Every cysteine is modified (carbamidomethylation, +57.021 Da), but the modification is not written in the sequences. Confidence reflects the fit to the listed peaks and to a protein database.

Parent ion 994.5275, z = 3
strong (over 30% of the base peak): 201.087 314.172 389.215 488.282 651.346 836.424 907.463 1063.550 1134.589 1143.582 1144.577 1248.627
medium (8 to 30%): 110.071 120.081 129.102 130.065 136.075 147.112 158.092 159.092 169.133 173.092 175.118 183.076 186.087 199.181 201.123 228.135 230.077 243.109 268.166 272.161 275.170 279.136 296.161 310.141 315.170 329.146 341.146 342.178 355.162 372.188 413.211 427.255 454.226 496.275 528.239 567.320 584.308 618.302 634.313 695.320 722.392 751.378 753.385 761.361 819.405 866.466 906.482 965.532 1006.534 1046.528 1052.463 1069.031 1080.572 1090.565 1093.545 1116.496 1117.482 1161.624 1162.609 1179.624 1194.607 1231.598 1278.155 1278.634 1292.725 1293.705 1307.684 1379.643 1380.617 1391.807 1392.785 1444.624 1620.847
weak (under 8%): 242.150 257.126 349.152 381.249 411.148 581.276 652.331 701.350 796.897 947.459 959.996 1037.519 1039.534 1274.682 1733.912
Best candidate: EAIISATALTHALVDNLNAGVANAYVNQK
Confidence: 0.99
Modified residues: none | Elemental formula: C130H213N37O43 | Theoretical neutral mass: 2980.5618 Da | Mass error: -0.4 ppm | Share of listed intensity explained: 64% | Cleavages seen: 19 of 28 | From protein: Biogenesis of lysosome-related organelles complex 1 subunit 1 (DPMN_062742, A0A9D4C983) | Protein positions: 26-54 | Residues the ladder does not order: E1-A2, S5-A12, D15-N16
Annotation: 147.11 = y1 | 275.17 = y2 | 389.22 = y3 | 488.28 = y4 | 651.35 = y5 | 722.39 = y6 | 836.42 = y7 | 907.46 = y8 | 454.23 = y8^2 | 1006.53 = y9 | 1063.55 = y10 | 1134.59 = y11 | 1248.63 = y12 | 1278.16 = y25^2 | 201.09 = b2 | 314.17 = b3 | 427.26 = b4 | 1179.62 = b12 | 1292.73 = b13 | 1391.81 = b14 | 1620.85 = b16 | 1733.91 = b17 | 960.00 = b19^2 | 129.10 = y1-H2O | 372.19 = y3-NH3 | 634.31 = y5-NH3 | 819.41 = y7-NH3 | 1046.53 = y10-NH3 | 1231.60 = y12-NH3 | 183.08 = b2-H2O | 296.16 = b3-H2O | 496.28 = b5-H2O | 567.32 = b6-H2O | 1161.62 = b12-H2O | 173.09 = a2 | 158.09 = int. NA-CO | 186.09 = int. NA | 201.12 = int. IS | 228.14 = int. NL | 230.08 = int. DN | 243.11 = int. NQ | 257.13 = int. ANA | 272.16 = int. ISA | 329.15 = int. VDN | 342.18 = int. NLN | 349.15 = int. NAY | 413.21 = int. NLNA | 110.07 = Imm-H | 136.08 = Imm-Y

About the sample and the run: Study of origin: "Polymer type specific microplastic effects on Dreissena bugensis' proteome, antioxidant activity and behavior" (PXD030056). The sample under study is from Dreissena rostriformis bugensis. The protein sample was treated with trypsin for digestion. The instrument in this experiment was Q Exactive HF-X.